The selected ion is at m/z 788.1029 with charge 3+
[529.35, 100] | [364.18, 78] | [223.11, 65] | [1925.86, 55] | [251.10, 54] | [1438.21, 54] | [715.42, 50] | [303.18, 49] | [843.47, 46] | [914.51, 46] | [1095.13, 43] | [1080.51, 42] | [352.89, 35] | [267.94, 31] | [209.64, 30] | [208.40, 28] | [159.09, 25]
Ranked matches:
  SYIIAGGLGGFGLELAQWLIQR: 0.90
Molecular formula: C111H172N28O29 | Theoretical neutral mass: 2361.2845 Da | Share of listed intensity explained: 62% | From protein: Fatty acid synthase (FASN, P49327) | Observed mass: 2361.287 Da
Peak annotations:
* 159.09 = imm. W
* 223.11 = a(2)
* 251.10 = b(2)
* 303.18 = y(2)
* 364.18 = b(3)
* 529.35 = y(4)
* 715.42 = y(5)
* 843.47 = y(6)
* 914.51 = y(7)

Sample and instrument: The material is from Homo sapiens. Recorded for this sample: strain: HCT116; material: cells; treatment: doxorubicin and biotin; dose: doxorubicin 1 µM; biotin 50 µM; time: 24 h; medium: McCoy's 5A with dialyzed FBS; extract: streptavidin enrichment of biotinylated proteins. The protease here was trypsin. Mass spectrometer used: Q Exactive. Note that fragments of known charge are reported as if singly charged.